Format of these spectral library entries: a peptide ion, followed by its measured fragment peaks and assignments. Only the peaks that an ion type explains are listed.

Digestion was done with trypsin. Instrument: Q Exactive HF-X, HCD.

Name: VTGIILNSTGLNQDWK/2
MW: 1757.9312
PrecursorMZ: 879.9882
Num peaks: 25
101.0726 307 imm Q
129.1040 215 y1-H2O
130.0881 188 y1-NH3
147.1148 446 y1
159.0940 168 imm W
201.1260 391 b2
240.1373 678 b3-H2O
258.1482 466 b3
284.2000 180 int. GII
333.1967 268 y2
343.2386 999 a4
371.2339 797 b4
385.2495 465 int. TGII
456.3233 239 a5
484.3195 404 b5
690.3347 525 y5
871.4648 284 p-NH3^2+
961.4836 288 y8
1048.5187 430 y9
1145.5444 215 y10-NH3
1146.5503 300 y10-NH3 M+1
1162.5640 831 y10
1258.6293 173 y11-NH3
1275.6493 820 y11
1388.7355 476 y12
How sure: 99%